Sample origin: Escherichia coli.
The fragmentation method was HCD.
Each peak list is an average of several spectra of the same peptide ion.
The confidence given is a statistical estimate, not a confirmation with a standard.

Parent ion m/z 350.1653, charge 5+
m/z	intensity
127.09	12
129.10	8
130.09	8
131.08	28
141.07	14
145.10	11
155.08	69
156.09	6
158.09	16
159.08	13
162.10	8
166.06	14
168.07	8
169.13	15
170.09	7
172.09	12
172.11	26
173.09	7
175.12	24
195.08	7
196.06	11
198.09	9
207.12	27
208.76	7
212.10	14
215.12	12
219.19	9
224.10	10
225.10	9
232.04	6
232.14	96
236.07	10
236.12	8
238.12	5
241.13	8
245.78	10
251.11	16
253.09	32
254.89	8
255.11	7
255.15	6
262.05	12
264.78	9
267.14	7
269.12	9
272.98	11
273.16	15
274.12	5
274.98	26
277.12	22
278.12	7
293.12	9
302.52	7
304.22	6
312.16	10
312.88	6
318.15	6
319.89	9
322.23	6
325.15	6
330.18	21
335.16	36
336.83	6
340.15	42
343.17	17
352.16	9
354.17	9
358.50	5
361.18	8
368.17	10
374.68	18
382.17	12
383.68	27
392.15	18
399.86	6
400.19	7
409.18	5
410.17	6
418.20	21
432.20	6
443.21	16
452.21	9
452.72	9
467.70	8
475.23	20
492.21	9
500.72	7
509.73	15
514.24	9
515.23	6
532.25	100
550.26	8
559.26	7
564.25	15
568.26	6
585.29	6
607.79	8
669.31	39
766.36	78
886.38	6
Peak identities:
- 131.08: a2
- 141.07: b2-H2O
- 158.09: y1-NH3
- 159.08: b2
- 172.09: y3-H2O++
- 175.12: y1
- 212.10: int NP
- 215.12: y2-NH3
- 225.10: int DH-CO
- 232.14: y2
- 238.12: y5++
- 253.09: int DH
- 335.16: y7++
- 340.15: y10+++
- 343.17: y3-H2O
- 352.16: int VDH
- 361.18: y3
- 374.68: y8-H2O++
- 383.68: y8++
- 400.19: y4-H2O
- 418.20: y4
- 443.21: y9-H2O++
- 452.21: y9++
- 452.72: y9++ isotope
- 475.23: y5
- 500.72: y10-H2O++
- 509.73: y10++
- 514.24: y6-H2O
- 515.23: b5-H2O
- 532.25: y6
- 550.26: y11-H2O++
- 559.26: y11++
- 607.79: y12++
- 669.31: y7
- 766.36: y8
- 886.38: y9-NH3
Matches:
#1 GTA(+42.05)M(+15.99)NPVDHPHGGGEGR - 99%
Mods: trimethylation on A3 and oxidation on M4
Formula: C71H111N25O25S
Source protein: Large ribosomal subunit protein uL2 (rplB, P60422)
Species: Escherichia coli